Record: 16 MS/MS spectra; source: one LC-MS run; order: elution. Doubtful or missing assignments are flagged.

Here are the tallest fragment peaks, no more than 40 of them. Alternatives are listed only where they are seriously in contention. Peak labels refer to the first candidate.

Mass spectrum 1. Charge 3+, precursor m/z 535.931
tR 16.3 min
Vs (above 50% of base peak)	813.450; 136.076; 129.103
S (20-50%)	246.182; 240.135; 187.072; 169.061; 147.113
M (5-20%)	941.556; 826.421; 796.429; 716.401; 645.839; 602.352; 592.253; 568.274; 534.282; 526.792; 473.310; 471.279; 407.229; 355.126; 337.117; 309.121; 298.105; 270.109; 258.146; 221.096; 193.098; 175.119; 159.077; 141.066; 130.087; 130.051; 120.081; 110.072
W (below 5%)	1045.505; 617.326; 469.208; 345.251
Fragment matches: 147.113 is y1, 246.182 is y2, 345.251 is y3, 473.310 is y5, 602.352 is y6, 716.401 is y7, 813.450 is y8, 407.229 is y8++, 471.279 is y9++, 617.326 is y11++, 645.839 is y12++, 187.072 is b2, 129.103 is y1-H2O, 130.087 is y1-NH3, 796.429 is y8-NH3, 526.792 is y10-H2O++, 169.061 is b2-H2O, 298.105 is b3-H2O, 355.126 is b4-H2O, 159.077 is a2, 240.135 is int(EK-H2O), 258.146 is int(EK), 469.208 is int(PNEGA), 568.274 is int(PNEGAV), 136.076 is imm(Y)
Interpretation: EGEGYEKPNEGAVVK
How sure: 99%
Runners-up: -

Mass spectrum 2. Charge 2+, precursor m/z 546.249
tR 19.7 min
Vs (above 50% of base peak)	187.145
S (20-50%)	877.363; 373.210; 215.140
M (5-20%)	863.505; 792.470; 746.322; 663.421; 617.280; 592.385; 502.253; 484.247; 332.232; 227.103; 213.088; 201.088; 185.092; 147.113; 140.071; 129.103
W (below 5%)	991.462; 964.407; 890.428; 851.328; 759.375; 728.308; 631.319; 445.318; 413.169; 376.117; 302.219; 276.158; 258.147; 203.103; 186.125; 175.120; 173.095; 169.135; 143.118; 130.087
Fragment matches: 147.113 is y1, 276.158 is y2, 373.210 is y3, 502.253 is y4, 617.280 is y5, 746.322 is y6, 877.363 is y7, 215.140 is b2, 129.103 is y1-H2O, 130.087 is y1-NH3, 258.147 is y2-H2O, 728.308 is y6-H2O, 187.145 is a2, 227.103 is int(EP), 376.117 is int(MED)
Interpretation: TLMEDEPEK
How sure: 99%
Runners-up: -

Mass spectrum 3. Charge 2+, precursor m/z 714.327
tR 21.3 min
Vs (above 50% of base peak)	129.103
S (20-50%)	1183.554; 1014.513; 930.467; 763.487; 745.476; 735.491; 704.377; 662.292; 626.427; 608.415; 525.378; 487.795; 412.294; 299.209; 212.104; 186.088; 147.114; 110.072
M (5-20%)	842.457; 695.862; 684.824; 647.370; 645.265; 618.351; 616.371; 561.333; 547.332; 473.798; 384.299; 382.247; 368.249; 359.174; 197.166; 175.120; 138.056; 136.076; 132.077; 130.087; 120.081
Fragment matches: 147.114 is y1, 129.103 is y1-H2O, 130.087 is y1-NH3, 136.076 is imm(Y)
Interpretation: NQAESVMYQTEK
How sure: 45%
Runners-up: NAQESVMYQTEK - 10%; something unlisted - 45%
These differ by one swap of neighbours.

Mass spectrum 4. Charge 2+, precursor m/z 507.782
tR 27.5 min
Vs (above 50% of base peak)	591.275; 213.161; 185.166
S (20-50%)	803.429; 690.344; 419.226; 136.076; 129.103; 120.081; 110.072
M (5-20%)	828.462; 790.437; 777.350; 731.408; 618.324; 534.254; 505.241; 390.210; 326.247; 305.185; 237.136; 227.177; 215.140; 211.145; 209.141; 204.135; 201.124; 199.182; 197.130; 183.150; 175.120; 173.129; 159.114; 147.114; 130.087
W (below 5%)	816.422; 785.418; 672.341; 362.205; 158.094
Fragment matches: 175.120 is y1, 390.210 is y4, 505.241 is y5, 618.324 is y6, 731.408 is y7, 828.462 is y8, 158.094 is y1-NH3, 159.114 is a2
Interpretation: VSPLLDGSAR
How sure: 90%
Runners-up: -

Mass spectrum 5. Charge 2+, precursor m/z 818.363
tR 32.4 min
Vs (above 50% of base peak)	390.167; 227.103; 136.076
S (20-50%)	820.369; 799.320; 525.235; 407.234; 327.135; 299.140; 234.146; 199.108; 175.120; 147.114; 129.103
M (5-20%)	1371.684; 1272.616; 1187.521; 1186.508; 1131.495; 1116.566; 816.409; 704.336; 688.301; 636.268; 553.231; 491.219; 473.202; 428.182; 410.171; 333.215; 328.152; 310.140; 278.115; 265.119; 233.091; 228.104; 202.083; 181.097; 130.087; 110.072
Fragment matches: 147.114 is y1, 407.234 is y3, 1131.495 is y9, 278.115 is b2, 129.103 is y1-H2O, 130.087 is y1-NH3, 136.076 is imm(Y)
Interpretation: YNGGIDTEESYPYK
How sure: 90%
Runners-up: -

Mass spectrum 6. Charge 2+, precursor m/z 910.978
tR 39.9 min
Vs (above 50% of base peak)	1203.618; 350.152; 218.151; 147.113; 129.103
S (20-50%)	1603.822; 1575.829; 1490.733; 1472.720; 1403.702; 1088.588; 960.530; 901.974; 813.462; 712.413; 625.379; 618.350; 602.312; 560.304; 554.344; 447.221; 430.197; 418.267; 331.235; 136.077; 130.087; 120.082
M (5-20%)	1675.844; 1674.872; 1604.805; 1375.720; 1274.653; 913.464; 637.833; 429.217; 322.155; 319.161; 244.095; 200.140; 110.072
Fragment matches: 147.113 is y1, 218.151 is y2, 331.235 is y3, 418.267 is y4, 618.350 is y6, 554.344 is b5, 625.379 is b6, 712.413 is b7, 813.462 is b8, 960.530 is b9, 1088.588 is b10, 1203.618 is b11, 602.312 is b11++, 1274.653 is b12, 637.833 is b12++, 1403.702 is b13, 1490.733 is b14, 1603.822 is b15, 129.103 is y1-H2O, 130.087 is y1-NH3, 200.140 is y2-H2O, 1472.720 is b14-H2O, 1575.829 is a15, 901.974 is prec-H2O++, 244.095 is int(QD), 120.082 is imm(F)
Interpretation: RLNAVASTFQDAESIAK
How sure: 99%
Runners-up: -

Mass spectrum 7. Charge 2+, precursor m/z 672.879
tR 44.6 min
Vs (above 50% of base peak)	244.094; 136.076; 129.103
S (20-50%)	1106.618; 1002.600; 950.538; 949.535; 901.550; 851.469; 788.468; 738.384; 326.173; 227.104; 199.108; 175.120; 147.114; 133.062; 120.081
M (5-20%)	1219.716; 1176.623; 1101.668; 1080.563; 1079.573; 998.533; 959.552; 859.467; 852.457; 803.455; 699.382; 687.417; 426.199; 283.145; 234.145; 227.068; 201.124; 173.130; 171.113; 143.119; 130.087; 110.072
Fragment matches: 175.120 is y1, 687.417 is y6, 788.468 is y7, 901.550 is y8, 1002.600 is y9, 1101.668 is y10, 244.094 is b2, 227.068 is b2-NH3, 426.199 is b4-H2O
Interpretation: DQVTITQVTIAR
How sure: 99%
Runners-up: -

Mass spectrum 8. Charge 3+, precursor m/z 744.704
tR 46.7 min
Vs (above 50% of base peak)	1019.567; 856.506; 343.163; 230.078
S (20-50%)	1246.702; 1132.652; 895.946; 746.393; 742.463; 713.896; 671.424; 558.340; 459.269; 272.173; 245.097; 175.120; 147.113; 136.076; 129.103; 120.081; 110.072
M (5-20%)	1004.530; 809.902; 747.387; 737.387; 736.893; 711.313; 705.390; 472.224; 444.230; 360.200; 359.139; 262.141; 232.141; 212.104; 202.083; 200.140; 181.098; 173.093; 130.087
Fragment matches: 147.113 is y1, 262.141 is y2, 1004.530 is y9, 809.902 is y15++, 895.946 is y17++, 230.078 is b2, 343.163 is b3, 129.103 is y1-H2O, 130.087 is y1-NH3, 202.083 is a2
Interpretation: NDLVTAANSENVKDELSGLDK
How sure: 90%
Runners-up: -

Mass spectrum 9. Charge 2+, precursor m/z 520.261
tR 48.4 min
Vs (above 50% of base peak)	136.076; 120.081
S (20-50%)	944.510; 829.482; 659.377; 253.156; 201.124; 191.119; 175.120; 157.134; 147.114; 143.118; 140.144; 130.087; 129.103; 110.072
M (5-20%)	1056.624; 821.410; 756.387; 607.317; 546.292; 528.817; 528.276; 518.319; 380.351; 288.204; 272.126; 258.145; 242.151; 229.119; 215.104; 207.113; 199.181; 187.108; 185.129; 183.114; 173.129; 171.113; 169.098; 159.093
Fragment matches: 147.114 is y1, 607.317 is y5, 821.410 is y7, 546.292 is b5, 129.103 is y1-H2O, 130.087 is y1-NH3, 528.276 is b5-H2O, 191.119 is a2, 120.081 is imm(F)
Interpretation: AFDVLSEMK
How sure: 99%
Runners-up: -

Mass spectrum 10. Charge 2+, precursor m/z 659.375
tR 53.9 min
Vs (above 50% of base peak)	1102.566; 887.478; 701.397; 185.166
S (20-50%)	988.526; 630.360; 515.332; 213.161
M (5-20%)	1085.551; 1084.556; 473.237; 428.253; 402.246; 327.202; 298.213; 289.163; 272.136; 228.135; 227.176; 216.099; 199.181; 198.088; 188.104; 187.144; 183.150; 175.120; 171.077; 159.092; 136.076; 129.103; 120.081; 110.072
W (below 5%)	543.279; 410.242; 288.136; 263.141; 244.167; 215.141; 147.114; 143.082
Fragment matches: 147.114 is y1, 473.237 is y4, 227.176 is b2, 298.213 is b3, 129.103 is y1-H2O, 199.181 is a2, 136.076 is imm(Y)
Interpretation: LLALYLASPDNK
How sure: 90%
Runners-up: -
Probable co-eluting peptide: VINTWADIINR, charge 2, m/z 657.86; its peaks: 175.120 is y1, 213.161 is b2, 289.163 is y2, 327.202 is b3, 402.246 is y3, 428.253 is b4, 515.332 is y4, 630.360 is y5, 701.397 is y6, 887.478 is y7, 988.526 is y8, 1102.566 is y9

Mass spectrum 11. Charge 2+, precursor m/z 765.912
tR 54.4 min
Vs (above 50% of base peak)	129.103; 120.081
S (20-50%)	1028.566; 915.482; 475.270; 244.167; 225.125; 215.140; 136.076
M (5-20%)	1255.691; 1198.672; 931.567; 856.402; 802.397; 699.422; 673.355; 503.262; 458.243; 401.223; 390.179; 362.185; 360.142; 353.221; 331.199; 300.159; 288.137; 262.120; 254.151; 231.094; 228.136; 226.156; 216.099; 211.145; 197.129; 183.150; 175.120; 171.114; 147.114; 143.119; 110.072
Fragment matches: 147.114 is y1, 244.167 is y2, 331.199 is y3, 673.355 is y6, 802.397 is y7, 915.482 is y8, 458.243 is y8++, 1028.566 is y9, 1198.672 is y11, 1255.691 is y12, 390.179 is b5, 503.262 is b6, 129.103 is y1-H2O, 226.156 is y2-H2O, 362.185 is a5, 475.270 is a6, 143.119 is int(GI-CO), 171.114 is int(GI), 228.136 is int(QV), 262.120 is int(GFG), 120.081 is imm(F)
Interpretation: AGFGGIILEDQVSPK
How sure: 99%
Runners-up: -

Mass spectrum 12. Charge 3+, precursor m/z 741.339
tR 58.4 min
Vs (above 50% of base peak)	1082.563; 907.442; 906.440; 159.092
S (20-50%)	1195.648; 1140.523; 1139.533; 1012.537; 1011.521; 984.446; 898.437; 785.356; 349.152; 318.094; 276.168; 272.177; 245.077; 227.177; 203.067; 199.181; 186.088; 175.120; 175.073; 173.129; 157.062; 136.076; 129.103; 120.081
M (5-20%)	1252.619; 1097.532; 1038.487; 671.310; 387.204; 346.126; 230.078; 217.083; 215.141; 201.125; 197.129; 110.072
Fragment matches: 175.120 is y1, 276.168 is y2, 671.310 is y5, 785.356 is y6, 898.437 is y7, 1011.521 is y8, 1082.563 is y9, 1195.648 is y10, 203.067 is b2, 318.094 is b3, 387.204 is y3-H2O, 175.073 is a2, 186.088 is int(AN), 199.181 is int(LL-CO), 217.083 is int(DE-CO), 227.177 is int(LL), 245.077 is int(DE), 346.126 is int(DET), 349.152 is int(ANY), 110.072 is imm(H), 136.076 is imm(Y)
Interpretation: SDDETMANYIALLNHEETR
How sure: 99%
Runners-up: -

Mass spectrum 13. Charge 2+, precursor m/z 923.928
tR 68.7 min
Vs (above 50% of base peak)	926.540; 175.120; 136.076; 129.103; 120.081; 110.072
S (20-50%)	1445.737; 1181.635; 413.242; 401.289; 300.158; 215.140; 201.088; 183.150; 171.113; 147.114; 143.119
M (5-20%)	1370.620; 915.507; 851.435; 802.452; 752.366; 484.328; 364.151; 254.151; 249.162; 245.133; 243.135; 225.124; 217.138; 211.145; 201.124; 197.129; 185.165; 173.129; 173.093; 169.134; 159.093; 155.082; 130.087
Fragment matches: 147.114 is y1, 1370.620 is y12, 201.088 is b2, 364.151 is b3, 129.103 is y1-H2O, 130.087 is y1-NH3, 173.093 is a2, 120.081 is imm(F), 136.076 is imm(Y)
Interpretation: EAYLSDEEFESVLGMK
How sure: 90%
Runners-up: -

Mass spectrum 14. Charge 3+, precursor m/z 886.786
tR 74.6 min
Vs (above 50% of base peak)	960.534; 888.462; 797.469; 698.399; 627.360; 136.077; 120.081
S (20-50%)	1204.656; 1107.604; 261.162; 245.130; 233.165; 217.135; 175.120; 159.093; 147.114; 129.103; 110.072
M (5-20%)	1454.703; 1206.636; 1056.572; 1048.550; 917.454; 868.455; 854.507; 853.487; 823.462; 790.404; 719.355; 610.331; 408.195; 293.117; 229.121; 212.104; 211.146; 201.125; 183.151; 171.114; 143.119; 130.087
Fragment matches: 175.120 is y1, 627.360 is y5, 698.399 is y6, 797.469 is y7, 960.534 is y8, 1107.604 is y9, 1204.656 is y10, 261.162 is b2, 1048.550 is b11, 1454.703 is b14, 610.331 is y5-NH3, 719.355 is b8-H2O, 917.454 is b10-H2O, 233.165 is a2, 143.119 is int(VA-CO), 171.114 is int(VA), 212.104 is int(NP), 217.135 is int(PF-CO), 245.130 is int(PF), 293.117 is int(YE), 408.195 is int(PFY), 120.081 is imm(F), 136.077 is imm(Y)
Interpretation: IFAGSFGGPTLYENPFYVAPNQIR
How sure: 90%
Runners-up: -

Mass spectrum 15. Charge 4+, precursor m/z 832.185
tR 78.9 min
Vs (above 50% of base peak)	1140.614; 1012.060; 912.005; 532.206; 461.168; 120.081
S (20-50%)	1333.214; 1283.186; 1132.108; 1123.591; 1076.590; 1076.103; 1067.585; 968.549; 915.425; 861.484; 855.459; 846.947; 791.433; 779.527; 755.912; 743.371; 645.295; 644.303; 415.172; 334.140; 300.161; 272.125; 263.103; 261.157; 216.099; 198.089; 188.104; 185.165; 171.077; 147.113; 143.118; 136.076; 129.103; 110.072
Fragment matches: 147.113 is y1, 261.157 is y2, 861.484 is y8, 755.912 is y13++, 791.433 is y14++, 855.459 is y15++, 912.005 is y16++, 968.549 is y17++, 1012.060 is y18++, 1076.103 is y19++, 1140.614 is y20++, 1283.186 is y23++, 216.099 is b2, 129.103 is y1-H2O, 846.947 is y15-NH3++, 1067.585 is y19-NH3++, 1132.108 is y20-NH3++, 198.089 is b2-H2O, 461.168 is b4-NH3, 532.206 is b5-NH3, 644.303 is b6-H2O, 645.295 is b6-NH3, 743.371 is b7-H2O, 915.425 is b9-H2O, 188.104 is a2, 263.103 is int(FD), 272.125 is int(VDG), 334.140 is int(FDA), 110.072 is imm(H), 120.081 is imm(F)
Interpretation: QSFDALVDGIEQSIIQAHENLRPGSIFVNK
How sure: 90%
Runners-up: -

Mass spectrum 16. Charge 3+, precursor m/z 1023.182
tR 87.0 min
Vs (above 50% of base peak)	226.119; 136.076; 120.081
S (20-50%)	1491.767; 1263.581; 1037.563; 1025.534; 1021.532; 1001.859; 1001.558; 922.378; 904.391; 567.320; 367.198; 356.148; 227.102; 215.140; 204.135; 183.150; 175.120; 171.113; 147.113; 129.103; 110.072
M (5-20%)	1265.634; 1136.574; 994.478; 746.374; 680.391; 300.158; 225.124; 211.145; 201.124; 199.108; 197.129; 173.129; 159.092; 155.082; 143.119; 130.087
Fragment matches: 147.113 is y1, 204.135 is y2, 367.198 is y3, 567.320 is y5, 680.391 is y6, 1037.563 is y9, 171.113 is b2, 1263.581 is b12, 129.103 is y1-H2O, 130.087 is y1-NH3, 904.391 is b9-H2O, 143.119 is a2, 1001.859 is prec-CH4SO+++, 356.148 is int(PEE), 120.081 is imm(F), 136.076 is imm(Y)
Interpretation: VAGDTIM(+15.99)MSPPFVVTPEELDELISIYGK
How sure: 55%
Runners-up: VAGDTIMM(+15.99)SPPFVVTPEELDELISIYGK - 35%
The site of the modification is ambiguous.

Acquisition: Digested with trypsin. For these spectra the fragmentation method was HCD.